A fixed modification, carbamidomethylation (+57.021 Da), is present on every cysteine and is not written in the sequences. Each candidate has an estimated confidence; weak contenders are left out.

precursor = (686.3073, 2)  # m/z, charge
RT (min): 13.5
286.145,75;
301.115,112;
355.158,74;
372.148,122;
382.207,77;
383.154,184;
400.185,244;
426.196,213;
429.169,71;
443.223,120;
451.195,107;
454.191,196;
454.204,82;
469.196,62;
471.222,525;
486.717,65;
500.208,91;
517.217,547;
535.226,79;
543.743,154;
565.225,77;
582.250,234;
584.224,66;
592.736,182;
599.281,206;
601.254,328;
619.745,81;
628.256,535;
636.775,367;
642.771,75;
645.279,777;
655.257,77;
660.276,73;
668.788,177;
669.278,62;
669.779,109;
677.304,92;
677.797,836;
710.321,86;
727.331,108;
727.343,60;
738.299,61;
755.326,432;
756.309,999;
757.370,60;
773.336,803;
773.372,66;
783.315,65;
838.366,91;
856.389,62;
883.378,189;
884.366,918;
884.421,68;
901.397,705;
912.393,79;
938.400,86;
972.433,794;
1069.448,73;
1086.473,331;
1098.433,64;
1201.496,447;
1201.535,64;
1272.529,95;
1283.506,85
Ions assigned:
517.217: y3 +Y[Phospho]VR
645.279: y4 +Q
773.336: y5 +Q
901.397: y6 +Q
451.195: y6++
972.433: y7 +A
486.717: y7++
1086.473: y8 +N
543.743: y8++
1201.496: y9 +D
601.254: y9++
1272.529: y10 +A
636.775: y10++
286.145: b3 +VAD
400.185: b4 +N
471.222: b5 +A
599.281: b6 +Q
727.331: b7 +Q
1098.433: b9 +QY[Phospho]
628.256: y4-NH3
756.309: y5-NH3
884.366: y6-NH3
1069.448: y8-NH3
535.226: y8-NH3++
592.736: y9-NH3++
383.154: b4-NH3
454.191: b5-NH3
582.250: b6-NH3
710.321: b7-NH3
838.366: b8-NH3
677.304: parent-H2O++
677.797: parent-NH3++
301.115: int(ADN)
Potential peptides:
  VADNAQQQY[Phospho]VR, 99%
Chemical formula: C54H87N18O22P
Monoisotopic mass: 1370.5980 Da
Explained intensity: 79%
Bond coverage: 9 of 10
Taxon: Homo sapiens
Order not fixed by the main ion series: V10-R11

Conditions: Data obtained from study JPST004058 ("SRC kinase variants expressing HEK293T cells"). The sample analysed here came from Homo sapiens. Cleaved with trypsin.